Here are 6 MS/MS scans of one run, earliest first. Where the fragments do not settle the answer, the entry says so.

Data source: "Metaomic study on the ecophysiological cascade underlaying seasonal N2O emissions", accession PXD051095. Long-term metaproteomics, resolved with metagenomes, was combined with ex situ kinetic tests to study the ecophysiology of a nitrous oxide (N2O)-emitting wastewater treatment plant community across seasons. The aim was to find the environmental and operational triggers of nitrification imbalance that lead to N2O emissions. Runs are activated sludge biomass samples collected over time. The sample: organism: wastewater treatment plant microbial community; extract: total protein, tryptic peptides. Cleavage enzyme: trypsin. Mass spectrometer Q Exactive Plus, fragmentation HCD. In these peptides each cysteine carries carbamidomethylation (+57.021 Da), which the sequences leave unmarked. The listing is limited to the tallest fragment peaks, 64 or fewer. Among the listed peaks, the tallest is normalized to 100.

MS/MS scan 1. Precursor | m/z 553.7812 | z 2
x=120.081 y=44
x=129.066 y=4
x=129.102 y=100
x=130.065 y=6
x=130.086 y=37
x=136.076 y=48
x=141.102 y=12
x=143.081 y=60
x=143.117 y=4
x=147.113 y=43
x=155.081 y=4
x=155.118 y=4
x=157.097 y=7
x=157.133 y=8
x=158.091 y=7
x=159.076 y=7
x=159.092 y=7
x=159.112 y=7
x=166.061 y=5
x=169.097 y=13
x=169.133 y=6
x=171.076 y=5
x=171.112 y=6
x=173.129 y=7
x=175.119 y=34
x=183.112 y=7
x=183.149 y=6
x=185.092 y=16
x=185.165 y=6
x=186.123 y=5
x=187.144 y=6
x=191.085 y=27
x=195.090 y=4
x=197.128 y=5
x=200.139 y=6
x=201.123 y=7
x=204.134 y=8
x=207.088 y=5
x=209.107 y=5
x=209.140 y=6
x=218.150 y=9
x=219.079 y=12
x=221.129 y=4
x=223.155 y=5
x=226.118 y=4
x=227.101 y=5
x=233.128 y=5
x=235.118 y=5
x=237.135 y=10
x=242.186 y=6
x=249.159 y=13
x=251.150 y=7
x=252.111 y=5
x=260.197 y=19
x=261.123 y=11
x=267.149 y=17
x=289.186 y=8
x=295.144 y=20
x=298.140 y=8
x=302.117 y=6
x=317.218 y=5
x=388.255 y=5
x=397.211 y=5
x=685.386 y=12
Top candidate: SMTTPAEVAAK via the M+1 peak
How sure: probable, 85%
Other possibilities: AM[Oxidation]TTPAEVAAK via the M+1 peak, unlikely, 5%
More than one peptide fits the precursor and some of the fragments.
Explained intensity: 35%
Fragment matches, assuming the first:
129.102  y1-H2O
130.086  y1-NH3
147.113  y1
191.085  a2
200.139  y2-H2O
201.123  y2-NH3
218.150  y2
219.079  b2
289.186  y3
298.140  PAE internal
302.117  b3-H2O
388.255  y4
685.386  y7

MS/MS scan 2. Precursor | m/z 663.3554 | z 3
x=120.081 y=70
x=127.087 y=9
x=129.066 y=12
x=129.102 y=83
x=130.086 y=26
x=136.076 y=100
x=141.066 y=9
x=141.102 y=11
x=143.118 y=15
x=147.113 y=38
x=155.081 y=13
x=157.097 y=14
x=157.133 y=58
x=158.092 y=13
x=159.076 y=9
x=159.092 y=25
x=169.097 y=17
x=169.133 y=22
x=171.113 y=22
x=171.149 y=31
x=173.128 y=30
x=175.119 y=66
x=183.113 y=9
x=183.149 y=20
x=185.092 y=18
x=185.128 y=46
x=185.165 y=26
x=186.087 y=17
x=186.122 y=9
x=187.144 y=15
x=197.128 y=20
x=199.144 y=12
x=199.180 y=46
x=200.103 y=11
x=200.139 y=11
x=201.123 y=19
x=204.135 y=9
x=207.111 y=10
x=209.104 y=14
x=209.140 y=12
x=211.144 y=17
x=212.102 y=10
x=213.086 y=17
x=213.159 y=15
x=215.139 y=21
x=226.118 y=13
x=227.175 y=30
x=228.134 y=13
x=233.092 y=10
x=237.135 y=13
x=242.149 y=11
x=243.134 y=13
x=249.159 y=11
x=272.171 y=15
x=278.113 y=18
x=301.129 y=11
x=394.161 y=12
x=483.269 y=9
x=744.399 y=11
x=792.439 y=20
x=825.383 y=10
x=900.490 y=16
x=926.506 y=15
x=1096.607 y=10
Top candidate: LAIENDVHAVGVSSLAAGHK
How sure: likely, 75%
Other possibilities: none found
Fragment matches:
129.102  y1-H2O
130.086  y1-NH3
147.113  y1
157.133  a2
185.128  b2
483.269  y5
744.399  b15-H2O²⁺
926.506  y10
1096.607  y12

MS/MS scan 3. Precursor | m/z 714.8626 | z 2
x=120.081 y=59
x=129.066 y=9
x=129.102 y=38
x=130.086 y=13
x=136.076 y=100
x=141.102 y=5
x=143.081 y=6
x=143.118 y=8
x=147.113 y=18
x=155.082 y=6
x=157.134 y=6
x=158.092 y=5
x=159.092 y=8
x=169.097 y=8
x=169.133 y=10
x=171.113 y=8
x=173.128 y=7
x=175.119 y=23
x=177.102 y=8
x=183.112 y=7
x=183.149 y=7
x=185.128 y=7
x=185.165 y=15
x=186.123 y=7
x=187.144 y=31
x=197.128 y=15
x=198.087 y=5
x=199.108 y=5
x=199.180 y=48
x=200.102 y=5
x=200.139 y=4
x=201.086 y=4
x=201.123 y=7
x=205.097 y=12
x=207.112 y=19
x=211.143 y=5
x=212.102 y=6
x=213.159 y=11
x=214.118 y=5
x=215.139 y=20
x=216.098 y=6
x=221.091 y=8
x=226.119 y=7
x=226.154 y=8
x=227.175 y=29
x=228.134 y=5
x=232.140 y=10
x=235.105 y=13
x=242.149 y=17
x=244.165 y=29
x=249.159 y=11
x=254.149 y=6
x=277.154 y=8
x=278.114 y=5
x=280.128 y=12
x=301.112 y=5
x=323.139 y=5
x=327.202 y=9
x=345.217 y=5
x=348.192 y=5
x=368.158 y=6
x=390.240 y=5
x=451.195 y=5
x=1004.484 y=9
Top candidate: LLYAYAECTVPK via the M+1 peak
How sure: possible, 40%
Other possibilities: none found
Fragment matches:
129.102  y1-H2O
130.086  y1-NH3
136.076  imm Y
147.113  y1
199.180  a2
226.154  y2-H2O
227.175  b2
244.165  y2
348.192  LYA internal
390.240  b3

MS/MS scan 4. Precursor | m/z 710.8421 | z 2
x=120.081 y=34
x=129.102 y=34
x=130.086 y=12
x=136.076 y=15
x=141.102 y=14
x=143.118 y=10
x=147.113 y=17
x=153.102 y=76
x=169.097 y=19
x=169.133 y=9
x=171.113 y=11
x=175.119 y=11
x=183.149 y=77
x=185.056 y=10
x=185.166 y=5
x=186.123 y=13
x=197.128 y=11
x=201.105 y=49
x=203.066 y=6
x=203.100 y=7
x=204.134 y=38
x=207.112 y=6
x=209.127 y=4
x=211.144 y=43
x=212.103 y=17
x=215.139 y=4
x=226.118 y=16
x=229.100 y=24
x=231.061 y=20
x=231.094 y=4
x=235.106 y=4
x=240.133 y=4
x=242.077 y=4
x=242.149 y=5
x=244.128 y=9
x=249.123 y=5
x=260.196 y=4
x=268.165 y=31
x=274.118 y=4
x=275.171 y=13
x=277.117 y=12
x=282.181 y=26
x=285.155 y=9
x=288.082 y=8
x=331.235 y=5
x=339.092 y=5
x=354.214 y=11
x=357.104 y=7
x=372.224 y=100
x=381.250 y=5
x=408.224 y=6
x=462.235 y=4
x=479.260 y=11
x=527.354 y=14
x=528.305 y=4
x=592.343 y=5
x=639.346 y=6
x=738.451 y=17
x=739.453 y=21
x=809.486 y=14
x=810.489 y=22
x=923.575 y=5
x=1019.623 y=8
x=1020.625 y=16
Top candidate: DDGSFEIQGVPAGK via the M+1 peak
How sure: confident, 99%
Other possibilities: none found
Explained intensity: 36%
Fragment matches:
120.081  imm F
129.102  y1-H2O
130.086  y1-NH3
147.113  y1
186.123  y2-H2O
203.066  a2
204.134  y2
226.118  PAG internal
231.061  b2
268.165  VPA internal
275.171  y3
285.155  QGV internal
288.082  b3
354.214  y4-H2O
357.104  b4-H2O
372.224  y4
639.346  y7-NH3

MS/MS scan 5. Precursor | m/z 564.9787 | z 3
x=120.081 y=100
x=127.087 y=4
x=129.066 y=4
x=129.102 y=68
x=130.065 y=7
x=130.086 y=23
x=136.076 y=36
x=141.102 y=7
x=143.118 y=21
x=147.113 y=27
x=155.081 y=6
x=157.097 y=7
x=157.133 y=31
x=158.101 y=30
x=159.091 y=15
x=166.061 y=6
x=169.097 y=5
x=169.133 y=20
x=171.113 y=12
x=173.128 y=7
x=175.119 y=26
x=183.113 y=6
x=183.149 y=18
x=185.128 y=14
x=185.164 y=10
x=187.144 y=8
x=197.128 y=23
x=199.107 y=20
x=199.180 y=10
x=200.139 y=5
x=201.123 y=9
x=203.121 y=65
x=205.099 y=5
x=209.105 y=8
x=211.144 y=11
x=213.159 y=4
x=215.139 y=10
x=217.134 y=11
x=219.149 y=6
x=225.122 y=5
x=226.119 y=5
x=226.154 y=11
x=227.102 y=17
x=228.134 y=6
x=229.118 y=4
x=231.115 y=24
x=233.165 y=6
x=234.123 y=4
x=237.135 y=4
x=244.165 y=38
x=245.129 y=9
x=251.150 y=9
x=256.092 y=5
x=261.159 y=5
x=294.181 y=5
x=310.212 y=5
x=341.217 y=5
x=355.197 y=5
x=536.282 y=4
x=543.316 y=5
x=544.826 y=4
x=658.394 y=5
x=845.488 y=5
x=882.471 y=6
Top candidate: MVFPEPVIHVAVEPK via the M+1 peak
How sure: probable, 85%
Other possibilities: none found
Explained intensity: 41%
Fragment matches:
120.081  imm F
129.102  y1-H2O
130.086  y1-NH3
147.113  y1
203.121  a2
226.154  y2-H2O
231.115  b2
244.165  y2
310.212  PVI internal
355.197  y3-H2O
543.316  y5
544.826  y10²⁺

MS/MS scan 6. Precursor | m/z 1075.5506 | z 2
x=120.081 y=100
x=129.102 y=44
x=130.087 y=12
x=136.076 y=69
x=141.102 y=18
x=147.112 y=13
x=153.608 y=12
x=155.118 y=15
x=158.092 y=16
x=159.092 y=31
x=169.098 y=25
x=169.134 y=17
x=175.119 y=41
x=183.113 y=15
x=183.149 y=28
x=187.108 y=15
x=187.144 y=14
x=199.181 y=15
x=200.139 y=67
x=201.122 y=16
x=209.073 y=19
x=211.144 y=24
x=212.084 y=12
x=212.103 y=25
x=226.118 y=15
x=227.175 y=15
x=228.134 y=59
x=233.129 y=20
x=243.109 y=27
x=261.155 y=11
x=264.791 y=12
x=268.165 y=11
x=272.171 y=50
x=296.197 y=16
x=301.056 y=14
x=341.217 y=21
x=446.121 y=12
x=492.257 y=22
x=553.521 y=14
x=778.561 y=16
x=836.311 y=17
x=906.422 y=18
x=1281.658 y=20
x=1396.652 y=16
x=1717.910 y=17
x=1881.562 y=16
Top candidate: NLLNQGIDVYLNNWGYPR via the M+1 peak
How sure: probable, 85%
Other possibilities: none found
Explained intensity: 37%
Fragment matches:
136.076  imm Y
158.092  y1-NH3
159.092  imm W
175.119  y1
200.139  a2
228.134  b2
272.171  y2
341.217  b3
492.257  y4
906.422  y7
1396.652  y11